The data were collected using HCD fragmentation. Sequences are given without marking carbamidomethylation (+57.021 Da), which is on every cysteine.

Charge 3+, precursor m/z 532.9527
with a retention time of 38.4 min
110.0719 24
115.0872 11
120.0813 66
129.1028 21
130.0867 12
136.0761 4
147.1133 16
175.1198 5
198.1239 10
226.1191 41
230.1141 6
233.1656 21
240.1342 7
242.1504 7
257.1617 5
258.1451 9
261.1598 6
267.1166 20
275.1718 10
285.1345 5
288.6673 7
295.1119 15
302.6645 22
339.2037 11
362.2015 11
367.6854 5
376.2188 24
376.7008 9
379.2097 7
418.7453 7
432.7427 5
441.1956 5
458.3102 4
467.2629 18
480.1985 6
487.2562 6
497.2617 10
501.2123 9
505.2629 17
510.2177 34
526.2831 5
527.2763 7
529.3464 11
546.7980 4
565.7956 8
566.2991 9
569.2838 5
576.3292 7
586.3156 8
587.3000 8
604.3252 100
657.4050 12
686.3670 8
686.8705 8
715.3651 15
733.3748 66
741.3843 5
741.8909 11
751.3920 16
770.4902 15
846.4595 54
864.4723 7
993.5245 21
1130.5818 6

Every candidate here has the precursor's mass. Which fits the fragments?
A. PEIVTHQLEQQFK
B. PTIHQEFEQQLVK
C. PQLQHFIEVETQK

C
Looking at matched b and y ions, we get 1 for A, 1 for B and 20 for C.

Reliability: confident
Annotation: y1 at 147.11 | y2 at 275.17 | y3 at 376.22 | y4 at 505.26 | y6 at 733.37 | y7 at 846.46 | y9 at 1130.58 | y9(2+) at 565.80 | y11(2+) at 686.37 | b2 at 226.12 | b3 at 339.20 | b4 at 467.26 | b5 at 604.33 | b5(2+) at 302.66 | b6 at 751.39 | b7 at 864.47 | b7(2+) at 432.74 | b8 at 993.52 | b8(2+) at 497.26 | b9(2+) at 546.80 | y1-H2O at 129.10 | y1-NH3 at 130.09 | y2-H2O at 257.16 | y2-NH3 at 258.15 | y4-H2O at 487.26 | y6-H2O at 715.37 | y12-H2O(2+) at 741.38 | y12-NH3(2+) at 741.89 | b5-H2O at 586.32 | b5-NH3 at 587.30 | b6-NH3(2+) at 367.69 | a2 at 198.12 | a5 at 576.33 | parent-NH3(3+) at 527.28 | internal-TQ at 230.11 | internal-FI-CO at 233.17 | internal-QL at 242.15 | internal-FI at 261.16 | internal-HF at 285.13 | internal-LQH at 379.21 | Imm-H at 110.07 | Imm-F at 120.08 | y9(2+) 13C at 566.30 | y11(2+) 13C at 686.87